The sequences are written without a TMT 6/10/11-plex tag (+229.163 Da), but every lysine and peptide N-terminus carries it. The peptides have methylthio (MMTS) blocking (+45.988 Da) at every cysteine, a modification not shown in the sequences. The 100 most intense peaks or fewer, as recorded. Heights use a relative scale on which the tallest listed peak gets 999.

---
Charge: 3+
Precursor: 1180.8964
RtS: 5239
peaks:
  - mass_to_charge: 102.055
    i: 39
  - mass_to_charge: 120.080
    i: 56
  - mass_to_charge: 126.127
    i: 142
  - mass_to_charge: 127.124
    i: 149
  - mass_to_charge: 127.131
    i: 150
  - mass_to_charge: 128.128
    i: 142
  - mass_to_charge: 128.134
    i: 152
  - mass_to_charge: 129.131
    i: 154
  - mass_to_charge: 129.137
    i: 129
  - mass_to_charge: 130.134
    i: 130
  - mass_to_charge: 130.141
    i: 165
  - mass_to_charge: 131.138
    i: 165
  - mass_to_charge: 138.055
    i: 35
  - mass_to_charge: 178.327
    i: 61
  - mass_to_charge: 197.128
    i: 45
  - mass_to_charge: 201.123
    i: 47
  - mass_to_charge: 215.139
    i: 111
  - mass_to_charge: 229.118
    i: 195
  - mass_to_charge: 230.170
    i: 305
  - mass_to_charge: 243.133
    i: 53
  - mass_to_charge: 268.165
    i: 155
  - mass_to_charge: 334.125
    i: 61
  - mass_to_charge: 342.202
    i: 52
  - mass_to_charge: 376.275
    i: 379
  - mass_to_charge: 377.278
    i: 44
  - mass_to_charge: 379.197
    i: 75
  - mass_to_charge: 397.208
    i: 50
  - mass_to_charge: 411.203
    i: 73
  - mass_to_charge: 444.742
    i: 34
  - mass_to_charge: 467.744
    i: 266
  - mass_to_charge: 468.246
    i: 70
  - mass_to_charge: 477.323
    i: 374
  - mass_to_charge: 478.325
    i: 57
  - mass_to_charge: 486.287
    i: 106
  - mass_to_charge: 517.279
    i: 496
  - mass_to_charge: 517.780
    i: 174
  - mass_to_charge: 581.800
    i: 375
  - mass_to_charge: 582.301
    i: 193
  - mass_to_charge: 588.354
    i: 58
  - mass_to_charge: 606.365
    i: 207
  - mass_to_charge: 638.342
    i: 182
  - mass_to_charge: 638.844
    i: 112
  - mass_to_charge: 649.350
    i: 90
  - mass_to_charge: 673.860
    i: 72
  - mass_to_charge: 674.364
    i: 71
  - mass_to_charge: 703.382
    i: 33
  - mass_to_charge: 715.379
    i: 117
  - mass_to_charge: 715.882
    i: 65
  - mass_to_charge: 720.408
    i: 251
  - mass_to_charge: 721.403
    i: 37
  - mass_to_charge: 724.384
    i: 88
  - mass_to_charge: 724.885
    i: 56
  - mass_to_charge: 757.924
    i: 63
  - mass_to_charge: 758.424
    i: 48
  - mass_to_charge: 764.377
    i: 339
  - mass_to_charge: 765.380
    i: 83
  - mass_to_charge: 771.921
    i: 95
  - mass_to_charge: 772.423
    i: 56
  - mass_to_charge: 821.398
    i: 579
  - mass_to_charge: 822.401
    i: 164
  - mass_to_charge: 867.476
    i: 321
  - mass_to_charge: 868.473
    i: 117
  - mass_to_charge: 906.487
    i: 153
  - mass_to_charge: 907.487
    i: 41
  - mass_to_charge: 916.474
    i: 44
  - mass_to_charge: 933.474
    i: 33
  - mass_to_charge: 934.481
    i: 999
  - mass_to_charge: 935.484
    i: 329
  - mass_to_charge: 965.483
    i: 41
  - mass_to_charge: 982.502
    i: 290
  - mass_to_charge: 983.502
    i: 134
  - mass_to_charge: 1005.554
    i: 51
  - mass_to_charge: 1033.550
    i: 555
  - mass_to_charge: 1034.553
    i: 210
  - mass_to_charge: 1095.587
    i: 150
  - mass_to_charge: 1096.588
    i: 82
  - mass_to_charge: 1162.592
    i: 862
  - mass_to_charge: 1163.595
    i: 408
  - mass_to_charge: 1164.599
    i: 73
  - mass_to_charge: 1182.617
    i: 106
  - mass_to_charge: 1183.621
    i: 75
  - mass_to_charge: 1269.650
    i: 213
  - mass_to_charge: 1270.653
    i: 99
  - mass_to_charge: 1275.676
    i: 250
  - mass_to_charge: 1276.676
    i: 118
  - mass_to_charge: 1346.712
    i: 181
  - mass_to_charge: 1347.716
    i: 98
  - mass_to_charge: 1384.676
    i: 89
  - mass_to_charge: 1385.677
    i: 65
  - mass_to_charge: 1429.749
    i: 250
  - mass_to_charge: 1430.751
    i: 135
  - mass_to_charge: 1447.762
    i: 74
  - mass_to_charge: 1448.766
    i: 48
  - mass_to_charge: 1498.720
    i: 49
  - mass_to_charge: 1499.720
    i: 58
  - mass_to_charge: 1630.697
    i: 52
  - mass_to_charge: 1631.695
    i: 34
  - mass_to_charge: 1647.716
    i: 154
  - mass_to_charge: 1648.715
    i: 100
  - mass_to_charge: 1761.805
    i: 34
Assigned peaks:
y1 +K: 376.275
y2 +T: 477.323
y3 +E: 606.365
y4 +N: 720.408
y5 +F: 867.476
y6 +D: 982.502
y7 +L: 1095.587
y8 +S: 1182.617
y9 +S: 1269.650
y10 +D: 1384.676
y11 +N: 1498.720
y12 +C: 1647.716
b3 +AGQ: 486.287
b4 +Y: 649.350
b5 +D: 764.377
b6 +G: 821.398
b7 +L: 934.481
b8 +V: 1033.550
b9 +E: 1162.592
b10 +L: 1275.676
b11 +A: 1346.712
b12 +T: 1447.762
y3-H2O: 588.354
y4-NH3: 703.382
y6-NH3: 965.483
y12-NH3: 1630.697
b7-H2O: 916.474
b12-H2O: 1429.749
a7: 906.487
a8: 1005.554
int(TI-H2O): 197.128
int(SL): 201.123
int(TI): 215.139
int(VE): 229.118
int(EL): 243.133
int(ICA): 334.125
int(LVE): 342.202
immonium E: 102.055
immonium F: 120.080
cleaved tag: 230.170
tag reporter: 126.127
tag reporter: 127.124
tag reporter: 127.131
tag reporter: 128.128
tag reporter: 128.134
tag reporter: 129.131
tag reporter: 129.137
tag reporter: 130.134
tag reporter: 130.141
tag reporter: 131.138
y1 M+1: 377.278
y2 M+1: 478.325
b5 M+1: 765.380
b6 M+1: 822.401
y5 M+1: 868.473
a7 M+1: 907.487
b7 M+1: 935.484
y6 M+1: 983.502
b8 M+1: 1034.553
y7 M+1: 1096.588
b9 M+1: 1163.595
b9 M+2: 1164.599
y8 M+1: 1183.621
y9 M+1: 1270.653
b10 M+1: 1276.676
b11 M+1: 1347.716
y10 M+1: 1385.677
b12-H2O M+1: 1430.751
b12 M+1: 1448.766
y11 M+1: 1499.720
y12-NH3 M+1: 1631.695
y12 M+1: 1648.715
Peptide candidates:
1) AGQYDGLVELATICALCNDSSLDFNETK, 99%
Calculated mass: 3539.6698 Da
Precursor error: -0.7 ppm
Intensity explained: 79%
Bonds covered: 22 of 27
Order not fixed by the main ion series: A1-Q3, I13-L16

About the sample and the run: Material from Mus musculus was analysed. Conditions of this sample: strain: C57BL/6J; material: quadriceps muscle; extract: TiO2 phosphopeptide enrichment (acetyl-lysine flow-through); sex: female; mixed groups: young, aged, aged + Corylin, pooled reference. The proteins were cleaved with trypsin. Spectra were acquired on Orbitrap Fusion Lumos.